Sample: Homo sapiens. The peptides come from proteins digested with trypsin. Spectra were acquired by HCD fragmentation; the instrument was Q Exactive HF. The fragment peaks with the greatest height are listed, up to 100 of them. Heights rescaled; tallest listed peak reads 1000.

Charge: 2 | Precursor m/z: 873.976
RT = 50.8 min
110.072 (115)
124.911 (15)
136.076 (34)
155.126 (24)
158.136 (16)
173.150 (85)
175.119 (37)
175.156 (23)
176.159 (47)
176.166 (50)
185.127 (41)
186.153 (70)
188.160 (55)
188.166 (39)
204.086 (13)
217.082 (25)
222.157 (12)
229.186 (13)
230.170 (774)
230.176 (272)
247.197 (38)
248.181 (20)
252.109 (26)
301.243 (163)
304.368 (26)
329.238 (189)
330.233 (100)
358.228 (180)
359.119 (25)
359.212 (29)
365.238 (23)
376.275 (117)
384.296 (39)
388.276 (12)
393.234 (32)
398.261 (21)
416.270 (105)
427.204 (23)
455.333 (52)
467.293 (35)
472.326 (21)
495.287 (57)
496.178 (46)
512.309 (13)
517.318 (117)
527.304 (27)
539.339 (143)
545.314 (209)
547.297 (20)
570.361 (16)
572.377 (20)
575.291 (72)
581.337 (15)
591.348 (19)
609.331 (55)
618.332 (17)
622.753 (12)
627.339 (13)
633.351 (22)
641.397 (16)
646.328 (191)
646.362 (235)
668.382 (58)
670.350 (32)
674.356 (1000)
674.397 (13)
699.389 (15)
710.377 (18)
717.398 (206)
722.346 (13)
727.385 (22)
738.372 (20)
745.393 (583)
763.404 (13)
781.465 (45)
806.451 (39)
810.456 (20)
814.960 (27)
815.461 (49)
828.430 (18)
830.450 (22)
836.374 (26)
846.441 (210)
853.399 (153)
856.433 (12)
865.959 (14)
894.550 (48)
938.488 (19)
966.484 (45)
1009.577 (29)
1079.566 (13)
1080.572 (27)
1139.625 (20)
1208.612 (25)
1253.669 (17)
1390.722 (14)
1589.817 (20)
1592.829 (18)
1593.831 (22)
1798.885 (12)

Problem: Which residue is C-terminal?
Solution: It is lysine (K).

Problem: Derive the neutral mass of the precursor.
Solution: A neutral mass of 1745.937 Da follows from (m/z − 1.00728) × 2.

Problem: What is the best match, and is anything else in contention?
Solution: [TMT6plex]-QHNEDILEYK[TMT6plex], 99%

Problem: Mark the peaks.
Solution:
imm(H): 110.072
imm(Y): 136.076
tag ion: 230.170
a1: 330.233
b1: 358.228
y1: 376.275
b5²⁺: 427.204
a2: 467.293
b2: 495.287
y2: 539.339
a3: 581.337
b3: 609.331
y3: 668.382
a4: 710.377
b4: 738.372
y4: 781.465
b5-NH3: 836.374
b5: 853.399
y5: 894.550
a6: 938.488
b6: 966.484
y6: 1009.577
b7: 1079.566
b8: 1208.612

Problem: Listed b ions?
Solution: b1, b2, b3, b4, b5, b6, b7 and b8.